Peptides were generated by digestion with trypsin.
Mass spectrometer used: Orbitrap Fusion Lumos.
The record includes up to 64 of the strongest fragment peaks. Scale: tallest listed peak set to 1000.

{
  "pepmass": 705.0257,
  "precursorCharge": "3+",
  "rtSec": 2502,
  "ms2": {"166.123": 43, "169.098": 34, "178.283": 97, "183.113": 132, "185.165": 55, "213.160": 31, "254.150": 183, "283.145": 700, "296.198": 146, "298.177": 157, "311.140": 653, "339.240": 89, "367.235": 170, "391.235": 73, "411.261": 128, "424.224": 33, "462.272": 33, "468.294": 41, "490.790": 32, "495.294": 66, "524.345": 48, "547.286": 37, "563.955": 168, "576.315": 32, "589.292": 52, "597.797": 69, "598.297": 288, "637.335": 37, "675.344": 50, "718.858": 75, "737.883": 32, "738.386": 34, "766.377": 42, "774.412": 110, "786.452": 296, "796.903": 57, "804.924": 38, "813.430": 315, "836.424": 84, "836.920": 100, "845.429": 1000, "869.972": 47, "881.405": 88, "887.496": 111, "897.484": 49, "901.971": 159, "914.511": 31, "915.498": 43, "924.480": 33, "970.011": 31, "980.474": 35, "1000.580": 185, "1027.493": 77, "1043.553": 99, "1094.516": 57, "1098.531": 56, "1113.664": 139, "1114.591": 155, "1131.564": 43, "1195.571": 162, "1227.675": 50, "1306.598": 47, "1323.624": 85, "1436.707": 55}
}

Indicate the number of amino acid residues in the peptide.
The peptide is 18 residues long.

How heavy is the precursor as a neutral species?
(m/z − 1.00728) × 3 = 2112.055 Da.

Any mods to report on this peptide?
Yes, record oxidation on M15.

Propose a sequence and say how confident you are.
FYIPGVIQTNVDENM[+15.9949]TKK 99%

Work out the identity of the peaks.
internal VI-CO (185.165), internal VI (213.160), internal PGV (254.150), a2 (283.145), b2 (311.140), internal IPGV (367.235), b3 (424.224), internal PGVIQ (495.294), y15^3 (563.955), y5 (637.335), y12^2 (718.858), y6 (766.377), y14^2 (796.903), y15-CH4SO^2 (813.430), y15-H2O^2 (836.424), y15-NH3^2 (836.920), y15^2 (845.429), y16-CH4SO^2 (869.972), y7 (881.405), y16^2 (901.971), y8 (980.474), y9 (1094.516), y10-CH4SO (1131.564), y10 (1195.571), y11-NH3 (1306.598), y11 (1323.624), y12 (1436.707)